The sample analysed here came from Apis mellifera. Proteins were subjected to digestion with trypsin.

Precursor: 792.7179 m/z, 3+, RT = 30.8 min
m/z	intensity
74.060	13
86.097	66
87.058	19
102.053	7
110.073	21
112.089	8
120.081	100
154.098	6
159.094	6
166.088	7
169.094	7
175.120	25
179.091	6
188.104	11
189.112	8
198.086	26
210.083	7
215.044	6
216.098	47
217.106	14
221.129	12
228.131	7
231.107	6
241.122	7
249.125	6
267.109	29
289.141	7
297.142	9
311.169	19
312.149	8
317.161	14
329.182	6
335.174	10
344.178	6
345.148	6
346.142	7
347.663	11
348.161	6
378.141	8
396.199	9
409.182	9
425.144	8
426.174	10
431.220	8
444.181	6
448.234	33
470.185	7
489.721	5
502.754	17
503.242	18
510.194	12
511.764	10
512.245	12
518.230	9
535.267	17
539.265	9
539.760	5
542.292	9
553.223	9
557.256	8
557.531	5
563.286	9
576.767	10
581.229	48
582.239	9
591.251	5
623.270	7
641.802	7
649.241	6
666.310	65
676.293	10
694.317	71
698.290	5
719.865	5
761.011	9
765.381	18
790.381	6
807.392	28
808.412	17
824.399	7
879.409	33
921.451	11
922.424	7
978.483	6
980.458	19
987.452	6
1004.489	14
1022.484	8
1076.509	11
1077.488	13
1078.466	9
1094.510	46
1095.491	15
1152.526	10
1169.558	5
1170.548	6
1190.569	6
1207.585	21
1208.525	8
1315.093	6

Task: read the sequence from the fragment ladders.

Charge 3+ and m/z 792.7179 put the neutral mass of the precursor at 2375.132 Da.

In the y series, reading runs from the C-terminus and begins at water plus a proton (19.018):
y1 175.120: +156.102 = R
y(n) 448.234: +273.114 = perhaps S + W (order unknown)
y(n) 535.267: +87.033 = S
y(n) 666.310: +131.043 = M
y(n) 765.381: +99.071 = V
y(n) 879.409: +114.028 = N
y(n) 980.458: +101.049 = T
y(n) 1094.510: +114.052 = N
y(n) 1207.585: +113.075 = L/I
What is left from the last y ion to MH+: 1168.55 = a gap, not read here

b series read N-terminus first; origin at a proton (1.007):
b2 267.109: +266.102 = perhaps E + H (order unknown)
b4 510.194: +243.085 = perhaps D + Q, or E + N, or G + W (order unknown)
b5 581.229: +71.035 = A
b6 694.317: +113.088 = L/I
b7 807.392: +113.075 = L/I
b8 921.451: +114.059 = N
b9 1022.484: +101.033 = T
b10 1169.558: +147.074 = F

So far the sequence reads [266.102][243.085]ALLNTFLNTNVMS[273.114]R, with masses in place of the unread parts. Leu and Ile weigh the same, so both are written L.

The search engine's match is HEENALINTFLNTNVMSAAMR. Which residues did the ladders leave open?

- HE: calculated 266.102, observed 266.102
- EN: calculated 243.086, observed 243.085
- AAM: calculated 273.115, observed 273.114
Calculated mass 2375.136 Da; observed 2375.132 Da.

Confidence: 0.99
Fragment matches:
- y1, 175.12
- y4, 448.23
- y5, 535.27
- y6, 666.31
- y7, 765.38
- y8, 879.41
- y9, 980.46
- y10, 1094.51
- y11, 1207.59
- b2, 267.11
- b4, 510.19
- b5, 581.23
- b6, 694.32
- b6^2+, 347.66
- b7, 807.39
- b8, 921.45
- b9, 1022.48
- b9^2+, 511.76
- b10, 1169.56
- b11^2+, 641.80
- y2-NH3, 289.14
- y4-NH3, 431.22
- y5-NH3, 518.23
- y10-H2O, 1076.51
- y10-NH3, 1077.49
- y10-NH3^2+, 539.27
- y11-NH3, 1190.57
- y13-NH3^2+, 719.87
- b3-H2O, 378.14
- b6-H2O, 676.29
- b7-NH3, 790.38
- b9-H2O, 1004.49
- b9-H2O^2+, 502.75
- b9-NH3^2+, 503.24
- b10-NH3, 1152.53
- b10-NH3^2+, 576.77
- internal NT-CO, 188.10
- internal NT-H2O, 198.09
- internal NT, 216.10
- internal TF-CO, 221.13
- internal IN, 228.13
- internal TF, 249.13
- internal INT-H2O, 311.17
- internal INT, 329.18
- imm(T), 74.06
- imm(L/I), 86.10
- imm(N), 87.06
- imm(E), 102.05
- imm(H), 110.07
- imm(R-NH3), 112.09
- imm(F), 120.08
- internal NT M+1, 217.11
- b6^2+ M+1, 348.16
- y10-NH3^2+ M+1, 539.76
- b5 M+1, 582.24
- b10 M+1, 1170.55